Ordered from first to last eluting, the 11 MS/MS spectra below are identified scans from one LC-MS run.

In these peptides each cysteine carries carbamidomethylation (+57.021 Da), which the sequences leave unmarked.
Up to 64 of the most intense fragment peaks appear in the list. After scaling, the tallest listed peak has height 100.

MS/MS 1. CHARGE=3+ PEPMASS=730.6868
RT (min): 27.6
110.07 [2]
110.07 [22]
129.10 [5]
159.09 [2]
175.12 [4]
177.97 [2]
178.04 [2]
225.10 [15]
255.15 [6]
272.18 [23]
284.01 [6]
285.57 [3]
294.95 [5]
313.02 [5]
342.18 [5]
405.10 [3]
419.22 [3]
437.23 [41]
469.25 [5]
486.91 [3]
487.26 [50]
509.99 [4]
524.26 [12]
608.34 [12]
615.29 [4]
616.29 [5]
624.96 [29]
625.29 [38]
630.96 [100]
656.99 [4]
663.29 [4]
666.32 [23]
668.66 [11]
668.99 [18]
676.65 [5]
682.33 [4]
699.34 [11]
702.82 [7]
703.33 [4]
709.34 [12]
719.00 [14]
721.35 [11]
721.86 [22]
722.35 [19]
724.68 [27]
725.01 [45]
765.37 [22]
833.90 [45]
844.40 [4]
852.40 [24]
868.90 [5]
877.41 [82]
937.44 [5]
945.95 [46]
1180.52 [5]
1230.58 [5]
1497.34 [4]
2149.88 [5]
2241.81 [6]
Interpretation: WLHSHSGRPSATSSPDQPSR
Assignment confidence: probable
Could also be: none found
Explained peaks:
mz,ion
175.12,y1 +R
487.26,y4 +QPS
699.34,y6 +PD
615.29,y12++
721.86,y14++ +GR
765.37,y15++ +S
833.90,y16++ +H
877.41,y17++ +S
945.95,y18++ +H
630.96,y18+++
668.66,y19+++ +L
437.23,b3 +WLH
524.26,b4 +S
852.40,b16++
342.18,y3-NH3
469.25,y4-H2O
868.90,y17-NH3++
937.44,y18-NH3++
419.22,b3-H2O
272.18,a2
724.68,prec-H2O+++
725.01,prec-NH3+++
225.10,int. HS
110.07,imm. H
159.09,imm. W
668.99,y19+++ isotope

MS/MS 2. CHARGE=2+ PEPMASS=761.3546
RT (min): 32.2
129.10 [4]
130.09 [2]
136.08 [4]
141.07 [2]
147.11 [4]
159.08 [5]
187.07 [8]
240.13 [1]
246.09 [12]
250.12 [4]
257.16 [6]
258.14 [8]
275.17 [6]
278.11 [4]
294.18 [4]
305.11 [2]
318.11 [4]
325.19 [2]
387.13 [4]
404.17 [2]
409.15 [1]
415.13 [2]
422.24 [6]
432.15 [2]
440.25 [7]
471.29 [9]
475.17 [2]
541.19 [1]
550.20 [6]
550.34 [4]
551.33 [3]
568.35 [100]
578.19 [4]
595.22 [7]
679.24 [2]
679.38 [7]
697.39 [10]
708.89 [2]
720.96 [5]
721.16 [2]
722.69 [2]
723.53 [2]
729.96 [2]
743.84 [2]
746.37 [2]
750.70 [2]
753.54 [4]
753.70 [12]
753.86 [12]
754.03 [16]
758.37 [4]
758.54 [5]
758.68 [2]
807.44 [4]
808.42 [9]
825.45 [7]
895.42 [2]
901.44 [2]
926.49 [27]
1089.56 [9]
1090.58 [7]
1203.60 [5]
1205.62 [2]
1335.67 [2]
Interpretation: GEMNYTQEPPVQK selected as M+1
Assignment confidence: probable
Could also be: none found
Explained peaks:
mz,ion
147.11,y1 +K
275.17,y2 +Q
471.29,y4 +PV
568.35,y5 +P
697.39,y6 +E
825.45,y7 +Q
926.49,y8 +T
1089.56,y9 +Y
1203.60,y10 +N
187.07,b2 +GE
318.11,b3 +M
432.15,b4 +N
595.22,b5 +Y
129.10,y1-H2O
130.09,y1-NH3
257.16,y2-H2O
258.14,y2-NH3
679.38,y6-H2O
807.44,y7-H2O
808.42,y7-NH3
415.13,b4-NH3
578.19,b5-NH3
679.24,b6-NH3
159.08,a2
246.09,int. MN
250.12,int. NY-CO
278.11,int. NY
294.18,int. PPV
325.19,int. PVQ
409.15,int. MNY
422.24,int. PPVQ
136.08,imm. Y

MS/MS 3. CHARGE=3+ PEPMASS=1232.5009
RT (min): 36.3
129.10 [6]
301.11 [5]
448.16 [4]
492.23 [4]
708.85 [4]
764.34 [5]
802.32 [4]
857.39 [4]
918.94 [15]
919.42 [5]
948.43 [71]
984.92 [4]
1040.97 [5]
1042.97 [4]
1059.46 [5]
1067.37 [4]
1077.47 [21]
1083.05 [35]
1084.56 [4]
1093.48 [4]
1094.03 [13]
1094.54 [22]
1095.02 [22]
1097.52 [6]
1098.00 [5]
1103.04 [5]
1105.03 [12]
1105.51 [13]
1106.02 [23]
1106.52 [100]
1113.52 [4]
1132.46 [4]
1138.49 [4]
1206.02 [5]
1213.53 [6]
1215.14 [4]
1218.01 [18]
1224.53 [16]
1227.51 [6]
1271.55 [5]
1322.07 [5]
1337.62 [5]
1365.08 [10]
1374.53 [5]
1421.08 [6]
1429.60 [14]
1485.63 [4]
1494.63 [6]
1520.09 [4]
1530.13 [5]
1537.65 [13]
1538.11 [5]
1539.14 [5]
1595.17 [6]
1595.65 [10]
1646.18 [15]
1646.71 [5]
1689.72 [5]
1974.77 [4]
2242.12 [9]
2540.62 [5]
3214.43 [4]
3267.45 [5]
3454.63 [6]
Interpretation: SSSGSTDSEESTDSEEEDGAKQDLFEPSSANTEDK
Assignment confidence: probable
Could also be: none found
Explained peaks:
mz,ion
492.23,y4
764.34,y7 +SAN
948.43,y9 +PS
1077.47,y10 +E
1224.53,y11 +F
1337.62,y12 +L
918.94,y17++
1040.97,y19++ +ED
1105.51,y20++ +E
1213.53,y22++ +SE
1365.08,y25++ +STD
1429.60,y26++ +E
1537.65,y28++ +SE
1595.17,y29++ +D
1374.53,b26++
129.10,y1-H2O
1059.46,y10-H2O
1421.08,y26-NH3++
1485.63,y27-NH3++
301.11,b4-H2O

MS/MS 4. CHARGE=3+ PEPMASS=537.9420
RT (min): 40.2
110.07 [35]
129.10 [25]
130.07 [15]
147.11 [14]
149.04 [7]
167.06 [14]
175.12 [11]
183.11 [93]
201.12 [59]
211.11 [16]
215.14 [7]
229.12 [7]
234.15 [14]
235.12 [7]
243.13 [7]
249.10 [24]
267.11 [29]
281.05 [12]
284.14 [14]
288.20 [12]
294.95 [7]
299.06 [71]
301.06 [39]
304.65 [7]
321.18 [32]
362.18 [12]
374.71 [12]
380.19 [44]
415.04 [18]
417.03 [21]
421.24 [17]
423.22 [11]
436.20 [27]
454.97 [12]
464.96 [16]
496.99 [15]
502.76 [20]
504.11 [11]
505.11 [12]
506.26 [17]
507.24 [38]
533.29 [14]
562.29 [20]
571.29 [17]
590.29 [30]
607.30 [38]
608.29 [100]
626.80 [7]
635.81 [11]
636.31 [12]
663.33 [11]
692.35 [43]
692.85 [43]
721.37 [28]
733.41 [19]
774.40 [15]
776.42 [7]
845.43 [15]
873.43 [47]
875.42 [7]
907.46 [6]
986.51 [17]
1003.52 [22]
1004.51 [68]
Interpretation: EVLEHPWITAN[+0.9840]SSK
Assignment confidence: confident
Could also be: none found
Explained peaks:
mz,ion
147.11,y1 +K
234.15,y2 +S
321.18,y3 +S
436.20,y4 +N[+0.9840]
507.24,y5 +A
608.29,y6 +T
304.65,y6++
721.37,y7 +I
907.46,y8 +W
571.29,y10++ +HP
635.81,y11++ +E
692.35,y12++ +L
229.12,b2 +EV
129.10,y1-H2O
562.29,y10-H2O++
626.80,y11-H2O++
211.11,b2-H2O
590.29,b5-H2O
873.43,b7-H2O
986.51,b8-H2O
201.12,a2
215.14,int. IT
235.12,int. HP
243.13,int. LE
249.10,int. EH-H2O
267.11,int. EH
284.14,int. PW
362.18,int. LEH-H2O
380.19,int. LEH
110.07,imm. H
636.31,y11++ isotope

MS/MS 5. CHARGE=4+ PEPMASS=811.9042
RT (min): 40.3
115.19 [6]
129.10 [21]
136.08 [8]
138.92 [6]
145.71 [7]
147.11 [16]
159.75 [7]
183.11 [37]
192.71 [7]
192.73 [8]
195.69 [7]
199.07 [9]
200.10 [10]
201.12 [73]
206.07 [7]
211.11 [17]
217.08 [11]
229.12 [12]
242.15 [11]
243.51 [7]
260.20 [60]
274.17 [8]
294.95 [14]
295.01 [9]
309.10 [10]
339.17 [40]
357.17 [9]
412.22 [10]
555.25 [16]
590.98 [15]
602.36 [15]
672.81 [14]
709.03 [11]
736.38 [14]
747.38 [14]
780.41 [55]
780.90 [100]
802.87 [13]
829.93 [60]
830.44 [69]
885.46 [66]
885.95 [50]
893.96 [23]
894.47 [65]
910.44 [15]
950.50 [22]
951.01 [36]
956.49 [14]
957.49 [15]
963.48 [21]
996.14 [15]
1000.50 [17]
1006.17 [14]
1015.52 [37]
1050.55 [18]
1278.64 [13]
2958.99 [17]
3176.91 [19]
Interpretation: EVQADKEQSEAELQVAQQENHHLNLDLK selected as M+1
Assignment confidence: probable
Could also be: none found
Explained peaks:
mz,ion
147.11,y1 +K
260.20,y2 +L
602.36,y5 +NLD
780.41,y13++
829.93,y14++ +V
893.96,y15++ +Q
950.50,y16++ +L
1050.55,y18++ +AE
229.12,b2 +EV
357.17,b3 +Q
672.81,b12++
129.10,y1-H2O
736.38,y12-NH3++
885.46,y15-NH3++
1278.64,y22-NH3++
211.11,b2-H2O
339.17,b3-H2O
910.44,b8-H2O
201.12,a2
199.07,int. SE-H2O
200.10,int. QA
217.08,int. SE
242.15,int. LQ
780.90,y13++ isotope
830.44,y14++ isotope
951.01,y16++ isotope

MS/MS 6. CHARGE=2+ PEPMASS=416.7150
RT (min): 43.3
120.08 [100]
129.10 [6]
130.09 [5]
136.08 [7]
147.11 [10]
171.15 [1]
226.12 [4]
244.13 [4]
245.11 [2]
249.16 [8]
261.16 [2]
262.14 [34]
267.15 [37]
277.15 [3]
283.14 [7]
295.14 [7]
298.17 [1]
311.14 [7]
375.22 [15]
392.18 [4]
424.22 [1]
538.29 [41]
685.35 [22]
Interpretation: FFYLDK
Assignment confidence: confident
Could also be: none found
Explained peaks:
mz,ion
147.11,y1 +K
262.14,y2 +D
375.22,y3 +L
538.29,y4 +Y
685.35,y5 +F
295.14,b2 +FF
129.10,y1-H2O
130.09,y1-NH3
244.13,y2-H2O
245.11,y2-NH3
267.15,a2
249.16,int. YL-CO
277.15,int. YL
283.14,int. FY-CO
311.14,int. FY
392.18,int. YLD
424.22,int. FYL
120.08,imm. F
136.08,imm. Y

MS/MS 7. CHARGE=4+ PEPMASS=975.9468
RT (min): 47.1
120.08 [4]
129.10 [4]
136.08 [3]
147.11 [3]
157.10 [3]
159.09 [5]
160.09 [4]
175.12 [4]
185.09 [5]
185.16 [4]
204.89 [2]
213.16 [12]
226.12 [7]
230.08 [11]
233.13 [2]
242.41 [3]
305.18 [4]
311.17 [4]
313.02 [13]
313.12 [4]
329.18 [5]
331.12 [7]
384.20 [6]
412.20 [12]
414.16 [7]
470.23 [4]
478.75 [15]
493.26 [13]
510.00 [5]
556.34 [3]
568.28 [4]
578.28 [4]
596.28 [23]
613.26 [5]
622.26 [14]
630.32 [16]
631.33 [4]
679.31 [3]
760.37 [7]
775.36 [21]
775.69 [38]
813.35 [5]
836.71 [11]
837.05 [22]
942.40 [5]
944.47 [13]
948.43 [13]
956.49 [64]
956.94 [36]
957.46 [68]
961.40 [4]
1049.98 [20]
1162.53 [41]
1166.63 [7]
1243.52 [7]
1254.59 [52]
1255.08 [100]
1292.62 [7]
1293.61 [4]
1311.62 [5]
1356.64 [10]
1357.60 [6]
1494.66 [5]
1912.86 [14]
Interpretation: DNTTGSNSSLNTSLPSPGAWPYSASDNSFTNVHSTSAK selected as M+1
Assignment confidence: probable
Could also be: none found
Explained peaks:
mz,ion
147.11,y1 +K
305.18,y3 +SA
493.26,y5 +ST
630.32,y6 +H
944.47,y9 +TNV
1292.62,y12 +NSF
1494.66,y14 +SD
1912.86,y18
956.94,y18++
1049.98,y19++ +W
1162.53,y22++ +PGA
775.36,y22+++
1254.59,y24++ +PS
836.71,y24+++
230.08,b2 +DN
331.12,b3 +T
129.10,y1-H2O
948.43,y18-NH3++
313.12,b3-H2O
414.16,b4-H2O
226.12,int. PGA
311.17,int. LNT-H2O
329.18,int. LNT
412.20,int. PGAW
596.28,int. PSPGAW
120.08,imm. F
136.08,imm. Y
159.09,imm. W
775.69,y22+++ isotope

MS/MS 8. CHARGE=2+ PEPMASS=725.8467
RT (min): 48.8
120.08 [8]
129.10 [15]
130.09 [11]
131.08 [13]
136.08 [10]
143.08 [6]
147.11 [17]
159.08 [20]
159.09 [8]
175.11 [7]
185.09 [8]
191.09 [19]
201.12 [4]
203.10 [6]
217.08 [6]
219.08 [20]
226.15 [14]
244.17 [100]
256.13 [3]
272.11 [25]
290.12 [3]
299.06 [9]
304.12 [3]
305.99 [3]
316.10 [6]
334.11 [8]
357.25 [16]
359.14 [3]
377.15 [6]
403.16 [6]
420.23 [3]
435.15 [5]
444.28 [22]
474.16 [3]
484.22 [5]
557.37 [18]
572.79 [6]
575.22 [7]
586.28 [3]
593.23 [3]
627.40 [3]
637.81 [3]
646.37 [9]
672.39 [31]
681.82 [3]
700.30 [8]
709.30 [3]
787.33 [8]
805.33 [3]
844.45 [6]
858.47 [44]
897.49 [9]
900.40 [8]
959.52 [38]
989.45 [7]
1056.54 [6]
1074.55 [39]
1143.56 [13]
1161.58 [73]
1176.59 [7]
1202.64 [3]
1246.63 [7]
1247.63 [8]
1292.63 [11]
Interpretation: ASMSDTWDLSLPK
Assignment confidence: confident
Could also be: none found
Explained peaks:
mz,ion
147.11,y1 +K
244.17,y2 +P
357.25,y3 +L
444.28,y4 +S
557.37,y5 +L
672.39,y6 +D
858.47,y7 +W
959.52,y8 +T
1074.55,y9 +D
1161.58,y10 +S
1292.63,y11 +M
159.08,b2 +AS
290.12,b3 +M
377.15,b4 +S
593.23,b6 +DT
129.10,y1-H2O
130.09,y1-NH3
226.15,y2-H2O
1056.54,y9-H2O
1143.56,y10-H2O
637.81,y11-H2O++
272.11,b3-H2O
359.14,b4-H2O
474.16,b5-H2O
575.22,b6-H2O
131.08,a2
191.09,int. SM-CO
201.12,int. LS
217.08,int. DT
219.08,int. SM
304.12,int. SDT
316.10,int. MSD-H2O
334.11,int. MSD
403.16,int. DTW
435.15,int. MSDT
159.09,imm. W

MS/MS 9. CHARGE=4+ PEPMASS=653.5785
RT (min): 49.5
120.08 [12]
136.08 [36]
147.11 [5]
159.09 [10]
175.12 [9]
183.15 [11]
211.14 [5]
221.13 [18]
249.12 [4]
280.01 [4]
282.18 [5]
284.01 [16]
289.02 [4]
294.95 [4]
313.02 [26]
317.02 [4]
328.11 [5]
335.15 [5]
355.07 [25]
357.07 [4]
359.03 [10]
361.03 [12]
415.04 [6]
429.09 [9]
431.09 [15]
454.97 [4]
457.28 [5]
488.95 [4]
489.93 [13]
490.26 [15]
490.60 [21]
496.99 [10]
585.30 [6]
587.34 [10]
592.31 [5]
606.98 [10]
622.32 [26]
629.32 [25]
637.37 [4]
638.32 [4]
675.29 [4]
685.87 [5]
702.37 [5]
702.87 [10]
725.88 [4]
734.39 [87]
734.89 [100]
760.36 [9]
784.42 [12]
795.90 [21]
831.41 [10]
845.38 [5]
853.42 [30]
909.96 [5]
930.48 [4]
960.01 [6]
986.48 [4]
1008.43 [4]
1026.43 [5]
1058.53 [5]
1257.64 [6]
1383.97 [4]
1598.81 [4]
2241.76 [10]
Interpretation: TFDETVSTYVPLAQQVEDFHKR selected as M+1
Assignment confidence: probable
Could also be: none found
Explained peaks:
mz,ion
175.12,y1 +R
587.34,y4 +FHK
702.37,y5 +D
831.41,y6 +E
930.48,y7 +V
1058.53,y8 +Q
1257.64,y10 +AQ
629.32,y10++
685.87,y11++ +L
734.39,y12++ +P
489.93,y12+++
249.12,b2 +TF
585.30,y9-NH3++
725.88,y12-NH3++
675.29,b6-H2O
1026.43,b9-H2O
221.13,a2
282.18,int. PLA
637.37,int. PLAQQV
120.08,imm. F
136.08,imm. Y
490.26,y12+++ isotope
490.60,y12+++ 2nd isotope
734.89,y12++ isotope

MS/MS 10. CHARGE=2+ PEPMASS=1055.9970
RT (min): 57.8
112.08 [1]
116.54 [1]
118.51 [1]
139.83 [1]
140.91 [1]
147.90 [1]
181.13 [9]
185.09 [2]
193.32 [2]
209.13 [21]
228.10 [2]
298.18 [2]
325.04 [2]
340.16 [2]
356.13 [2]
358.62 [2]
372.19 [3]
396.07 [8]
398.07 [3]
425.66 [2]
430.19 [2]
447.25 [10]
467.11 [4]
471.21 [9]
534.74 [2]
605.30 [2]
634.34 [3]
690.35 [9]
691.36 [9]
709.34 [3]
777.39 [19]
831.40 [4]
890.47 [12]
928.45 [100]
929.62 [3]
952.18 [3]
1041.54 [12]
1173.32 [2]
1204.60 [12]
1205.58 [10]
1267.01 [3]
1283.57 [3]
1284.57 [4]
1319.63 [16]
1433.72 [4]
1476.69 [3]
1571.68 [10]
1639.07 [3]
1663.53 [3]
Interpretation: KTMCGTLDYLPPEMIEGR
Assignment confidence: probable
Could also be: none found
Explained peaks:
mz,ion
605.30,y5
831.40,y7 +PE
928.45,y8 +P
1041.54,y9 +L
1204.60,y10 +Y
1319.63,y11 +D

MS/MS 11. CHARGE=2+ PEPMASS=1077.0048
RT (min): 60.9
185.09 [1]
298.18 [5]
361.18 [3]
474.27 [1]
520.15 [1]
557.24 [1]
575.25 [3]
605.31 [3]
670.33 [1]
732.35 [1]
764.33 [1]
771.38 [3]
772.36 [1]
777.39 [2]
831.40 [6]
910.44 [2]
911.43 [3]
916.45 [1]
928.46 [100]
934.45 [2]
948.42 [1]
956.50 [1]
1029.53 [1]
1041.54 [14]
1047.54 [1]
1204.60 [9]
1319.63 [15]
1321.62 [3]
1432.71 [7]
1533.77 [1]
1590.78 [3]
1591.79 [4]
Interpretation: [+42.0106]-KTMCGTLDYLPPEMIEGR
Assignment confidence: confident
Could also be: none found
Explained peaks:
mz,ion
361.18,y3 +EGR
474.27,y4 +I
605.31,y5 +M
831.40,y7 +PE
928.46,y8 +P
1041.54,y9 +L
1204.60,y10 +Y
1319.63,y11 +D
1432.71,y12 +L
1533.77,y13 +T
1590.78,y14 +G
910.44,y8-H2O
911.43,y8-NH3
1591.79,y14 isotope

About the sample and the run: Derived from Homo sapiens. Digestion: trypsin. Fragmented by HCD.